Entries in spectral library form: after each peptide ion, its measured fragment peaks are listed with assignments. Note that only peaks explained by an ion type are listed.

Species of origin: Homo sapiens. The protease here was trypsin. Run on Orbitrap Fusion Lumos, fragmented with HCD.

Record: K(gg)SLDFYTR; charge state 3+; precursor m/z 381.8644
120.0801,94 "imm. F"
136.0749,59 "imm. Y"
158.0916,8 "y1-NH3"
173.1276,7 "int. SL-CO"
175.1183,41 "y1"
183.1116,5 "int. SL-H2O"
201.1222,8 "int. SL"
229.1170,6 "int. LD"
235.1070,25 "int. DF-CO"
237.1219,4 "int. YT-CO"
259.1391,15 "y2-NH3"
263.1006,5 "int. DF"
265.1180,4 "int. YT"
276.1659,71 "y2"
312.1660,18 "b2-H2O"
330.1766,17 "b2"
421.2192,9 "y3-H2O"
422.2055,6 "y3-NH3"
425.2501,7 "b3-H2O"
439.2298,100 "y3"
443.2618,15 "b3"
540.2770,5 "b4-H2O"
558.2866,13 "b4"
568.2834,5 "y4-H2O"
586.2983,60 "y4"
683.3160,12 "y5-H2O"
701.3248,57 "y5"
705.3541,6 "b5"
Conf.: 0.99

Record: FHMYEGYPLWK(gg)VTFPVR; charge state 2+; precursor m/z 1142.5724
175.1177,4 "y1"
257.1392,9 "a2"
285.1341,61 "b2"
371.2400,14 "y3"
416.1753,49 "b3"
518.3099,5 "y4"
561.2158,4 "int. HMYE"
579.2449,6 "b4"
619.3563,12 "y5"
680.2890,3 "a5"
708.2815,13 "b5"
718.4233,8 "y6"
765.3000,11 "b6"
900.3699,19 "a7"
928.3651,29 "b7"
960.5634,10 "y7"
1069.0424,9 "y16 2+"
1069.5476,15 "y16 2+ 13C"
1134.0674,5 "prec-NH3 2+"
1138.5001,5 "b9"
1146.6448,11 "y8"
1259.7219,4 "y9"
1356.7776,100 "y10"
1519.8291,9 "y11"
1520.8295,12 "y11 13C"
1576.8534,31 "y12"
1577.8627,40 "y12 13C"
1705.9023,24 "y13"
1868.9655,27 "y14"
1869.9717,40 "y14 13C"
Conf.: 0.99